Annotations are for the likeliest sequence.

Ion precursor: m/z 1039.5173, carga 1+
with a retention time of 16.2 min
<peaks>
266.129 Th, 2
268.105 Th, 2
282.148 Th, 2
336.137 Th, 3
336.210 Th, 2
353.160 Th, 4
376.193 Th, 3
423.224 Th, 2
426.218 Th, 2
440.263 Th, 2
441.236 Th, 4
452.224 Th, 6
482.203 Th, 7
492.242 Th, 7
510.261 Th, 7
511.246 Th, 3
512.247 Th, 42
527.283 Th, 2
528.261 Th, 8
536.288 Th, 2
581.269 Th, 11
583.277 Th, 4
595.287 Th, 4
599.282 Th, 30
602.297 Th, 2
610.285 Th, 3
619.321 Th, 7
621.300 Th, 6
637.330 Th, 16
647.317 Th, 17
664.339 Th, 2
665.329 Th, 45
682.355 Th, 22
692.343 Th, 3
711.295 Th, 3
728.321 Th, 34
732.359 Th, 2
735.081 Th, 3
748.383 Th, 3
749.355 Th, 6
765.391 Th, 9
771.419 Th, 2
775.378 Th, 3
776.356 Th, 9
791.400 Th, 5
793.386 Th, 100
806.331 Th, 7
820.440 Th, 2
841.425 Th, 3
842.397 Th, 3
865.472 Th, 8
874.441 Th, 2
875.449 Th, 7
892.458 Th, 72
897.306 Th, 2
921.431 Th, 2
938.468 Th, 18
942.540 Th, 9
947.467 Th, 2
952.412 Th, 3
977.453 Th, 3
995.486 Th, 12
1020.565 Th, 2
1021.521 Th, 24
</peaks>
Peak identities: y4 = 512.247, y5 = 599.282, y6 = 728.321, y8 = 938.468, b4 = 441.236, b5 = 528.261, b6 = 665.329, b7 = 793.386, b8 = 892.458, y5-18 = 581.269, y6-17 = 711.295, y8-17 = 921.431, b4-18 = 423.224, b5-18 = 510.261, b6-18 = 647.317, b7-18 = 775.378, b7-17 = 776.356, b8-18 = 874.441, a6 = 637.330, a7 = 765.391, internal HQ = 266.129, internal SHQ = 353.160, internal SHQV = 452.224, internal ESHQ = 482.203, internal PIESHQ = 692.343
Top hit: TPIESHQVE 0.99
Modified residues: none
Theoretical neutral mass: 1038.4982 Da
Precursor mass error: +11.4 ppm
Matched intensity: 71%
Cleavages seen: 7 of 8
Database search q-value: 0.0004
Protein match: Islet amyloid polypeptide (IAPP, P10997)
Position in protein: 23-31
Protein's organism: Homo sapiens
Measured neutral mass: 1038.510 Da
Order not fixed by the main ion series: P2-I3

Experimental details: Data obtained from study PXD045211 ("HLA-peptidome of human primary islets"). The sample originates from Homo sapiens. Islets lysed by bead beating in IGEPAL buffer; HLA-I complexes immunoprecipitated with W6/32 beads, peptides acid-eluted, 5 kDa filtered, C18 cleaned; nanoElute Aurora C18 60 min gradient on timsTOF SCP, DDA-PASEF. The sample: material: pancreatic islets; clinical group: non-diabetic donor; treatment: none (untreated); extract: HLA class I-bound peptides (W6/32 immunoprecipitation). Peptides analyzed as is, no protease digest. Acquisition instrument: timsTOF SCP.